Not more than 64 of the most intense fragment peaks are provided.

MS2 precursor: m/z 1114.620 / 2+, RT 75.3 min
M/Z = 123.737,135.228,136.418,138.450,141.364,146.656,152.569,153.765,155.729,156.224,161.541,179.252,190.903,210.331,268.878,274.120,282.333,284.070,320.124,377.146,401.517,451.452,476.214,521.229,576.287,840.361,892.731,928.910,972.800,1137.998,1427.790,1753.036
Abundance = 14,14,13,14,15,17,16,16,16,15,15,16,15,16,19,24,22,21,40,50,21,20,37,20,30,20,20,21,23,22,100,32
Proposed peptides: {"(ac)-NYGVVLIPEGLIEFIPSIGR": 0.40, "anything else": 0.60}
Explained peaks: 320.124 = b(2); 377.146 = b(3); 476.214 = b(4); 1427.790 = y(13); 1753.036 = y(16)

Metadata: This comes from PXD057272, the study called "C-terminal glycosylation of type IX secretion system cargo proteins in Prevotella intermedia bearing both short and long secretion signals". Organism: Prevotella intermedia ATCC 25611 = DSM 20706. Recorded for this sample: strain: ATCC 25611; medium: brain-heart infusion and tryptic soy broth with hemin, vitamin K and cysteine; time: 24 h growth. Peptides were produced with trypsin as the protease. Instrument: Orbitrap Fusion Lumos.